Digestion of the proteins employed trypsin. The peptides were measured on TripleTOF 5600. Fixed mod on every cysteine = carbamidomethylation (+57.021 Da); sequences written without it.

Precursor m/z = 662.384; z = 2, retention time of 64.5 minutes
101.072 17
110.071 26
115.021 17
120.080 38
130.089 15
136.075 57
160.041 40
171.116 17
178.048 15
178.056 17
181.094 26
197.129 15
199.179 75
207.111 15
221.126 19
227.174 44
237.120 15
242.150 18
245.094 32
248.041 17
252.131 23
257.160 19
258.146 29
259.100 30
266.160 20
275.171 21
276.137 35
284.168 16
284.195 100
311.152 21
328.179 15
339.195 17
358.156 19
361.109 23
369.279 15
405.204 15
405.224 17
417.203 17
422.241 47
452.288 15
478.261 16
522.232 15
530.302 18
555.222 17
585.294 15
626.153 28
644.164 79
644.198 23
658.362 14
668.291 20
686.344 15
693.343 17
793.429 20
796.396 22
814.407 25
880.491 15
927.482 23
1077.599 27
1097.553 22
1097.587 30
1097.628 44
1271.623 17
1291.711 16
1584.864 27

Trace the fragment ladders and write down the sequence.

The precursor has m/z 662.384 and charge 2+, which gives a neutral mass of 1322.753 Da.

y series (read from the C-terminus; start 19.018, water plus a proton):
y2 275.171: +256.153 = tentatively K + Q, order unknown
y3 422.241: +147.070 = F
y4 585.294: +163.053 = Y
y5 686.344: +101.050 = T
y6 814.407: +128.063 = Q
y7 927.482: +113.075 = L/I
y9 1097.587: +170.105 = tentatively A + V, or G + L/I, order unknown
Beyond the last y ion, up to the whole peptide (MH+): 226.17 = perhaps L/I + L/I

We read the b series from the N-terminus, starting from a proton (1.007):
b2 227.174: +226.167 = perhaps L/I + L/I
b3 284.195: +57.021 = G

From b 284.195, y 927.482 and the neutral mass: 113.09 = L/I

So far the sequence reads <226.167>GLLQTYF<256.153>, with masses in place of the unread parts. L stands for leucine or isoleucine, which have the same mass.

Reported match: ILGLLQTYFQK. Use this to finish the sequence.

The gap of 226.167 is IL, calculated 226.168.
The gap of 256.153 is QK, calculated 256.154.
Calculated mass 1322.760 Da; observed 1322.753 Da.

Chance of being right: 99%
Explained peaks: 275.171 = y2 +QK, 422.241 = y3 +F, 585.294 = y4 +Y, 686.344 = y5 +T, 814.407 = y6 +Q, 927.482 = y7 +L, 1097.587 = y9 +GL, 227.174 = b2 +IL, 284.195 = b3 +G, 257.160 = y2-18, 258.146 = y2-17, 405.204 = y3-17, 796.396 = y6-18, 199.179 = a2, 101.072 = imm Q, 120.080 = imm F, 136.075 = imm Y